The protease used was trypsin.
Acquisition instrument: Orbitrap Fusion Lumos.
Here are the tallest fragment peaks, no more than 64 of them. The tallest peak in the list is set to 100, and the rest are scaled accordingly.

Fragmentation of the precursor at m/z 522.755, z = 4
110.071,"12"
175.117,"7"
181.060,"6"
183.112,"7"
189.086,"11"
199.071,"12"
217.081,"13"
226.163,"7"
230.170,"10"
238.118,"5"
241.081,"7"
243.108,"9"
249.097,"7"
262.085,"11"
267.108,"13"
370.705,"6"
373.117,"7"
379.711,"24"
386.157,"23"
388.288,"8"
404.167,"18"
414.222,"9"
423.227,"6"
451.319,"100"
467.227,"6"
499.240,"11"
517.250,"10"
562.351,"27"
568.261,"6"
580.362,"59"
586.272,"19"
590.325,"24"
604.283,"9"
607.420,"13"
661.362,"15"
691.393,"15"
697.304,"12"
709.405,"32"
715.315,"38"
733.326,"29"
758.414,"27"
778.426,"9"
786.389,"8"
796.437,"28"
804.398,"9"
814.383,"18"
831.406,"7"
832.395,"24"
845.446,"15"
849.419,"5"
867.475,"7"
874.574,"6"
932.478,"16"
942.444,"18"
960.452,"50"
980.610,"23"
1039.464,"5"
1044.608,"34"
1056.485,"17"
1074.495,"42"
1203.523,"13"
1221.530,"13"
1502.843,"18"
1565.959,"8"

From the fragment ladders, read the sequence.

Precursor m/z = 522.755, charge = 4+, neutral mass = 2086.991 Da.

y ions read from the C-terminal end; the starting point is water plus a proton (19.018):
y1 451.319: +432.301 = K(+304.21)
y2 580.362: +129.043 = E
y3 709.405: +129.043 = E
y4 796.437: +87.032 = S
y5 867.475: +71.038 = A
Step from the final y ion to the whole peptide (MH+): 1220.52 = a gap (residues unknown)

Reading from the N-terminal end, the b series starts at a proton (1.007):
b2 267.108: +266.101 = maybe E + H; order not shown
b3 404.167: +137.059 = H
b4 517.250: +113.083 = L/I
b5 604.283: +87.033 = S
b6 733.326: +129.043 = E
b7 832.395: +99.069 = V
b8 960.452: +128.057 = Q
b9 1074.495: +114.043 = N
b10 1221.530: +147.035 = M(+15.99)

Partial sequence: <gap 266.101>HLSEVQNM[+15.9949]ASEEK[+304.2071]. Any L could be I.

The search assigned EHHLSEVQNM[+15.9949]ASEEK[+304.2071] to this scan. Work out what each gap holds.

EH weighs 266.102, for the gap of 266.101.
Whole peptide: calculated 2086.991 Da, measured 2086.991.

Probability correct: 99%
Annotation:
  451.319 y1
  580.362 y2
  960.452 b8
  1074.495 b9
  715.315 b6-H2O
  709.405 y3
  733.326 b6
  796.437 y4
  562.351 y2-H2O
  832.395 b7
  386.157 b3-H2O
  586.272 b5-H2O
  404.167 b3
  942.444 b8-H2O
  814.383 b7-H2O
  1056.485 b9-H2O
  691.393 y3-H2O
  1203.523 b10-H2O
  1221.530 b10
  217.081 int. SE
  267.108 b2
  110.071 Imm-H
  199.071 int. SE-H2O
  499.240 b4-H2O
  189.086 int. SE-CO
  262.085 int. NM[+15.9949]
  517.250 b4
  778.426 y4-H2O
  804.398 a7
  604.283 b5
  243.108 int. QN
  226.163 y1++
  867.475 y5
  249.097 b2-H2O
  467.227 int. HLSE